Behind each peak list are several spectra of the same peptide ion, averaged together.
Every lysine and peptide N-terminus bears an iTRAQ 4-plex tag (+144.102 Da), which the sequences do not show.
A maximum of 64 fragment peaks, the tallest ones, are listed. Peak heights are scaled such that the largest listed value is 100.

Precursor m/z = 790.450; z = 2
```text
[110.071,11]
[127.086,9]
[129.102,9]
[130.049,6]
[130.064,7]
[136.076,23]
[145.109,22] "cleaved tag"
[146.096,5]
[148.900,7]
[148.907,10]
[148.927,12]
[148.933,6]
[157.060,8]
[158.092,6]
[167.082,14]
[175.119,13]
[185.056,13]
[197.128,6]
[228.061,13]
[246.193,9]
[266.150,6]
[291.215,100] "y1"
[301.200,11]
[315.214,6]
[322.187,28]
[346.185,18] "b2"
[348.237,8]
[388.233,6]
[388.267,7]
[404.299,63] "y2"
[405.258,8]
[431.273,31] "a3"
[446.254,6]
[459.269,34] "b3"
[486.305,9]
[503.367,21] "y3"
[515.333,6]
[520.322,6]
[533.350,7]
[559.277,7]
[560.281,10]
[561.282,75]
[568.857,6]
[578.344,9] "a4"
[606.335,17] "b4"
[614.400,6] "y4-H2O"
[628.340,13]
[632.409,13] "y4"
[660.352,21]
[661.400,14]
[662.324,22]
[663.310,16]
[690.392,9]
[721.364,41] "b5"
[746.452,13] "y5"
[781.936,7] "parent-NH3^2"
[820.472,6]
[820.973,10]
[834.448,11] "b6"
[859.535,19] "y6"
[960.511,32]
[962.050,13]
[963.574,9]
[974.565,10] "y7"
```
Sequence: SNLFDLNEVIK
Certainty: almost certain
Elemental formula: C66[13C]6H118N16[15N]2O21
Theoretical neutral mass: 1578.8861 Da
Intensity explained: 44%
Cleavages seen: 9 of 10

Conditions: This one is from Plasmodium falciparum. The technique used to fragment the peptides was HCD.